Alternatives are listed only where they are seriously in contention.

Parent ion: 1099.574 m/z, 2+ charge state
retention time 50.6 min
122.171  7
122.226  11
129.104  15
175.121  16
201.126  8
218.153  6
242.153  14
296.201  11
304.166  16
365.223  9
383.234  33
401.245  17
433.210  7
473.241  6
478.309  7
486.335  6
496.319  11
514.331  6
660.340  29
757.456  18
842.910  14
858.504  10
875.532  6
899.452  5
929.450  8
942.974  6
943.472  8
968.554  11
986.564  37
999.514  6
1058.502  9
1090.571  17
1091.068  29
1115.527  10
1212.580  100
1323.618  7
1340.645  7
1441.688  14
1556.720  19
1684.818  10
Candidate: ISLSIKDTQPGPWDNIEER
Confidence in the match: confident
Mods: none | Formula: C96H152N26O33 | Calculated monoisotopic mass: 2197.1015 Da | Share of listed intensity explained: 86% | Order not fixed by the main ion series: I1-S2, P12-D14, N15-I16
Fragment matches: {"y1+": 175.121, "y2+": 304.166, "y3+": 433.210, "y5+": 660.340, "y8+": 1058.502, "y9+": 1115.527, "y10+": 1212.580, "y11+": 1340.645, "y12+": 1441.688, "y13+": 1556.720, "y14+": 1684.818, "y14++": 842.910, "y15++": 899.452, "y16++": 942.974, "y17++": 999.514, "b2+": 201.126, "b4+": 401.245, "b5+": 514.331, "b7+": 757.456, "b8+": 858.504, "b9+": 986.564, "y11-NH3+": 1323.618, "b3-H2O+": 296.201, "b4-H2O+": 383.234, "b5-H2O+": 496.319, "b9-H2O+": 968.554, "a5+": 486.335, "p-H2O++": 1090.571, "p-NH3++": 1091.068, "int. KDTQ": 473.241, "y16++ isotope": 943.472}

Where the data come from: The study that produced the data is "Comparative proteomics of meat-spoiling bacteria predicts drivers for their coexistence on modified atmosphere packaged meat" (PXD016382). The sample: material: bacterial cells; medium: meat simulation medium; time: exponential growth phase. Proteins were subjected to digestion with trypsin. Instrument = Q Exactive HF-X; fragmentation = HCD.